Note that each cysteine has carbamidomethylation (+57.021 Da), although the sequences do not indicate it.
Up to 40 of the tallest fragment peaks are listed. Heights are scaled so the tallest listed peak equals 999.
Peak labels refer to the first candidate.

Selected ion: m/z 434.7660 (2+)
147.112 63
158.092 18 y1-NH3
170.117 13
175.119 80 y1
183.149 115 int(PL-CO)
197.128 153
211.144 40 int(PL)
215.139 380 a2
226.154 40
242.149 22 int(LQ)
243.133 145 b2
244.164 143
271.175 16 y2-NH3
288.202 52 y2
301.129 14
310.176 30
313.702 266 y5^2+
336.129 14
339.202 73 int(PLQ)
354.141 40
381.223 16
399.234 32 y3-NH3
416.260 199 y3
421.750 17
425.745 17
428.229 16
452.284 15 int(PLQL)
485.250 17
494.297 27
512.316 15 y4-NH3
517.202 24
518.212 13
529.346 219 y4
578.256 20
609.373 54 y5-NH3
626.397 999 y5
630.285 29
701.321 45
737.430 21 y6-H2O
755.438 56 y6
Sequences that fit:
1. IEPLQLR (99%)
Molecular formula: C39H69N11O11 | Calculated mass: 867.5178 Da | Matched intensity: 79% | Backbone bonds with an ion: 6 of 6 | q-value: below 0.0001 | Source protein: ATP-dependent 6-phosphofructokinase (pfkA, A0A1Z3N4X1) | Location: 56-62 | Precursor neutral mass: 867.517 Da | Residues the ladder does not order: none

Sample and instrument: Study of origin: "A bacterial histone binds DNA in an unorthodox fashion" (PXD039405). Conditions of this sample: organism: Bdellovibrio bacteriovorus; material: cells; extract: whole cell extract; method: Q Exactive, HCD, 120 min gradient. Proteins were subjected to digestion with trypsin. Fragmentation: HCD.